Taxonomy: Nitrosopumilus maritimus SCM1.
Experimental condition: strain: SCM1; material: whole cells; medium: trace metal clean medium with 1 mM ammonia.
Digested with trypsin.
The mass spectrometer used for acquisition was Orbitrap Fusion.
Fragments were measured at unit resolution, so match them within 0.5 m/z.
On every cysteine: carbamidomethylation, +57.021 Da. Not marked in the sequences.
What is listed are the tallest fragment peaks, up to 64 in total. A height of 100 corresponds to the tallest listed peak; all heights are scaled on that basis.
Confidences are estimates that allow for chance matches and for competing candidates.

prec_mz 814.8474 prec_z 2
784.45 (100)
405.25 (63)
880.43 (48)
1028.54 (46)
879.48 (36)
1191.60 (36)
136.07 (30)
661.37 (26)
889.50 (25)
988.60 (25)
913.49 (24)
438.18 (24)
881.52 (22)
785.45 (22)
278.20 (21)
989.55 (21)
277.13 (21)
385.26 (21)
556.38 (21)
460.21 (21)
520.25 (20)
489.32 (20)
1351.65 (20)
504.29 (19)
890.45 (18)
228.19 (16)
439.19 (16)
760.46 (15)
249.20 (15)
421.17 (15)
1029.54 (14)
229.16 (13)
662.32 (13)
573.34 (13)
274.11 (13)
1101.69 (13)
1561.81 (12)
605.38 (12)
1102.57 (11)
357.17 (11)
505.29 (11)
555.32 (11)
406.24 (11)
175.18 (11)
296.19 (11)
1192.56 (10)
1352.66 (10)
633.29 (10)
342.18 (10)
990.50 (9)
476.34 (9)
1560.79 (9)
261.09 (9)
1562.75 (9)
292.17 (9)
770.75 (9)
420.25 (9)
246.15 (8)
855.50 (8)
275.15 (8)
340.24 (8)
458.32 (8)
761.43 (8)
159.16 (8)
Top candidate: YNCYDEPMGNPLR, probability 0.99
Mods: only the fixed ones; Elemental formula: C69H101N19O23S2; Precursor mass error: +2.7 ppm; Cleavages seen: 8 of 12; Source protein: Uncharacterized protein (Nmar_1437, A9A3S1); Organism: Nitrosopumilus maritimus; Residues the ladder does not order: Y1-N2, P7-M8, G9-N10, P11-L12
Identified fragments:
784.45 (100) y7
405.25 (63) unknown
880.43 (48) unknown
1028.54 (46) y9
879.48 (36) unknown
1191.60 (36) y10
136.07 (30) unknown
661.37 (26) unknown
889.50 (25) unknown
988.60 (25) unknown
913.49 (24) y8
438.18 (24) b3
881.52 (22) unknown
785.45 (22) y7 M+1
278.20 (21) b2
989.55 (21) unknown
277.13 (21) unknown
385.26 (21) y3
556.38 (21) y5
460.21 (21) unknown
520.25 (20) unknown
489.32 (20) unknown
1351.65 (20) y11
504.29 (19) unknown
890.45 (18) unknown
228.19 (16) unknown
439.19 (16) unknown
760.46 (15) unknown
249.20 (15) unknown
421.17 (15) b3-NH3
1029.54 (14) y9 M+1
229.16 (13) unknown
662.32 (13) unknown
573.34 (13) a4
274.11 (13) unknown
1101.69 (13) unknown
1561.81 (12) unknown
605.38 (12) unknown
1102.57 (11) unknown
357.17 (11) unknown
505.29 (11) unknown
555.32 (11) unknown
406.24 (11) unknown
175.18 (11) y1
296.19 (11) unknown
1192.56 (10) y10 M+1
1352.66 (10) y11 M+1
633.29 (10) unknown
342.18 (10) unknown
990.50 (9) unknown
476.34 (9) unknown
1560.79 (9) unknown
261.09 (9) b2-NH3
1562.75 (9) unknown
292.17 (9) unknown
770.75 (9) unknown
420.25 (9) b3-H2O
246.15 (8) unknown
855.50 (8) unknown
275.15 (8) unknown
340.24 (8) unknown
458.32 (8) unknown
761.43 (8) unknown
159.16 (8) unknown